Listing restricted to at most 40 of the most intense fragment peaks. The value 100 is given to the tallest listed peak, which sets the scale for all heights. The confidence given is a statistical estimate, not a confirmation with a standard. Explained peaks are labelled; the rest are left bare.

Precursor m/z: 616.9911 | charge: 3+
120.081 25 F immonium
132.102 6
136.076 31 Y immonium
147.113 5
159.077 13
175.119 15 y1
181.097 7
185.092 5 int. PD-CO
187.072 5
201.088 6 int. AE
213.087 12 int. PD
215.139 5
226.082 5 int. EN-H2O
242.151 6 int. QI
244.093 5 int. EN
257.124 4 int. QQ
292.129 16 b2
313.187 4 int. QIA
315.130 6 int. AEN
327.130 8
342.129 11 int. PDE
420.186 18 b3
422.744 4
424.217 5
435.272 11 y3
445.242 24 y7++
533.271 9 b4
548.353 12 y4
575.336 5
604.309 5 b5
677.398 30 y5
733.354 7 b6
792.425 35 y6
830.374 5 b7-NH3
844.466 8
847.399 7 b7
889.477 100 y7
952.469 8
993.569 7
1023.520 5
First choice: YQQIAENLPDEIFIR - 0.99
Mods: none; Theoretical neutral mass: 1847.9418 Da; Precursor error: +5.2 ppm; Matched intensity: 82%; Bond coverage: 12 of 14; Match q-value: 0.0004; From protein: Berberine bridge enzyme-like 8 (OLEA9_A058278, A0A8S0TRU7); Location: 270-284; Organism: Olea europaea; Neutral mass: 1847.951 Da

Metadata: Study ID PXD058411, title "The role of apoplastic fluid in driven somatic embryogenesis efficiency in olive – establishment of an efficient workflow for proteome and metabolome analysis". The sample was taken from Olea europaea subsp. europaea. The study develops a workflow to analyse proteins and metabolites secreted by olive embryogenic cultures into their liquid conditioned medium, to explore factors affecting somatic embryogenesis competence. Secreted proteins were concentrated by lyophilization, precipitated, and identified by LC-MS/MS, while metabolites were profiled by NMR against fresh control medium. Conditions of this sample: strain: cultivar Galega vulgar, embryogenic line; material: conditioned culture medium (secretome). Protease used: trypsin. The measurements were made on Orbitrap Exploris 240.